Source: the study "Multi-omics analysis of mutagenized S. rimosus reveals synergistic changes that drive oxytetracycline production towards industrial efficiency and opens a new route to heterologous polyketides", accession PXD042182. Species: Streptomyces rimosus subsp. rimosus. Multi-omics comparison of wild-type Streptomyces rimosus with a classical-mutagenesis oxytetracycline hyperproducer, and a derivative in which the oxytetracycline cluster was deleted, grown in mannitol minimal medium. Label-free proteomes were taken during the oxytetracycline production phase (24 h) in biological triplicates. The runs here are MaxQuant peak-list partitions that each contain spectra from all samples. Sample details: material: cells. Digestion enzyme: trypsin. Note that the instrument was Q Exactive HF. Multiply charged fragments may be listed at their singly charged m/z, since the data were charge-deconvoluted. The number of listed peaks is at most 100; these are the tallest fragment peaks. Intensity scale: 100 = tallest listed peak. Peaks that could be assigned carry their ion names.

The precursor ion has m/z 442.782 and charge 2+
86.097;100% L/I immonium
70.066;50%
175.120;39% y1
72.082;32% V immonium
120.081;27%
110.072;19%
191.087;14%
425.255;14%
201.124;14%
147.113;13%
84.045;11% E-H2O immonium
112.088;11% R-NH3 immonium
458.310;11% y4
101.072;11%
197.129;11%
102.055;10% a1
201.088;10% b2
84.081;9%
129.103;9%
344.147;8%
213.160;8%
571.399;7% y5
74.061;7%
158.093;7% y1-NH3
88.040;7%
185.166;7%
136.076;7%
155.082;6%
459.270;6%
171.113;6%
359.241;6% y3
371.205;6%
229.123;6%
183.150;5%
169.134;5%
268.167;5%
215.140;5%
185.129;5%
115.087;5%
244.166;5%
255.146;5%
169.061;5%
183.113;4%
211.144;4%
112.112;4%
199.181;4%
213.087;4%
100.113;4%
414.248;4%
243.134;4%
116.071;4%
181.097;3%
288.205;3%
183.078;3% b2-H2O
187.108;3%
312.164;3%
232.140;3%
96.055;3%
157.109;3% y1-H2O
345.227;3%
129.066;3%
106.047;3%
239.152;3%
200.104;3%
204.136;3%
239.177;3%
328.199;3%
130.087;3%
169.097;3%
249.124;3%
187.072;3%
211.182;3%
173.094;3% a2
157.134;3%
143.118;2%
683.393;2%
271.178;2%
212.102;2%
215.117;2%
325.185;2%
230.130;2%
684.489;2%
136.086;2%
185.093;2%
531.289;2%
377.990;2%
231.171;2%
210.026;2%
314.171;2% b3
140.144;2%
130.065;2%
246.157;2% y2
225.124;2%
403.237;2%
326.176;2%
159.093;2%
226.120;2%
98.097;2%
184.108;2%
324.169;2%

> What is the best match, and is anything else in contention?
EALLVLAR
Confidence in the match: 98%

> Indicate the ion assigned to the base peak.
The peak at m/z 86.097 is L/I immonium: the immonium ion of leucine or isoleucine.

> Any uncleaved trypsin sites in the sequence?
Zero.